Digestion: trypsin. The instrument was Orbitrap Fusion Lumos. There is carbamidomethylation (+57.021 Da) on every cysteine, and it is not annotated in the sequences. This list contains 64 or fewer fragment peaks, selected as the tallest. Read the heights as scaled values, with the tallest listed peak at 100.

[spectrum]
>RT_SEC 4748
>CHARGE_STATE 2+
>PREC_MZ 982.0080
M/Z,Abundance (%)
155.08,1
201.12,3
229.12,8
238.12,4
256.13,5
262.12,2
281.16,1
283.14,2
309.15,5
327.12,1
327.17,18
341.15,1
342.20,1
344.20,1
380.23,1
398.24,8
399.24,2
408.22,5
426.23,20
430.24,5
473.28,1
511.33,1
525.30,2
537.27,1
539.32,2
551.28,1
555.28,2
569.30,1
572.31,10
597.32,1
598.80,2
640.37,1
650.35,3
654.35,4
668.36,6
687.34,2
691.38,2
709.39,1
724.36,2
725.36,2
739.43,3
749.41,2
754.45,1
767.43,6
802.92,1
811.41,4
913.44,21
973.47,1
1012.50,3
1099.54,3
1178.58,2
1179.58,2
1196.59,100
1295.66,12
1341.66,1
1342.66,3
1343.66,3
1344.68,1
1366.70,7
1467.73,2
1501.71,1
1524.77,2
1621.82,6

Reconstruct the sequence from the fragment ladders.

For the precursor at m/z 982.0080 in charge state 2+, the neutral mass is 1962.001 Da.

From the C-terminus, the y series, with water plus one proton (19.018) as its origin:
y? 430.24: +411.22 = residues not identified by this step
y? 572.31: +142.07 = maybe A + A
y? 687.34: +115.03 = D
y? 913.44: +226.10 = perhaps E + P (order unknown)
y? 1012.50: +99.06 = V
y? 1099.54: +87.04 = S
y? 1196.59: +97.05 = P
y? 1295.66: +99.07 = V
y? 1366.70: +71.04 = A
y? 1467.73: +101.03 = T
y? 1524.77: +57.04 = G
y? 1621.82: +97.05 = P
From the final y ion to the whole peptide (MH+): 341.19 = residues not identified by this step

The b ladder begins at 1.007 (a proton) and is read from the N-terminus:
b2 229.12: +228.11 = perhaps D + L/I, or E + V, or M + P (order unknown)
b3 342.20: +113.08 = L/I
b? 597.32: +255.12 = residues not identified by this step
b? 668.36: +71.04 = A
b? 767.43: +99.07 = V

Combined: {228.11}LPGTAVPSV{226.10}D{142.07}{411.22}. These steps give only the mass of each gap. L is written for L/I.

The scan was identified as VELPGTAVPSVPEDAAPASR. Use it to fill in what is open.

The gap of 228.11 is VE, calculated 228.111.
The gap of 226.10 is PE, calculated 226.095.
The gap of 142.07 is AA, calculated 142.074.
The gap of 411.22 is PASR, calculated 411.223.
Peptide mass: 1962.006 Da (calculated).

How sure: 99%
Fragment ions:
mz,ion
430.24,y(4)
572.31,y(6)
687.34,y(7)
913.44,y(9)
1012.50,y(10)
1099.54,y(11)
1196.59,y(12)
598.80,y(12)(2+)
1295.66,y(13)
1366.70,y(14)
1467.73,y(15)
1524.77,y(16)
1621.82,y(17)
811.41,y(17)(2+)
229.12,b(2)
342.20,b(3)
597.32,b(6)
668.36,b(7)
767.43,b(8)
1178.58,y(12)-H2O
1179.58,y(12)-NH3
725.36,y(15)-H2O(2+)
650.35,b(7)-H2O
749.41,b(8)-H2O
201.12,a(2)
640.37,a(7)
739.43,a(8)
155.08,PG internal
238.12,PGT-H2O internal
256.13,PGT internal
327.17,PGTA internal
426.23,PGTAV internal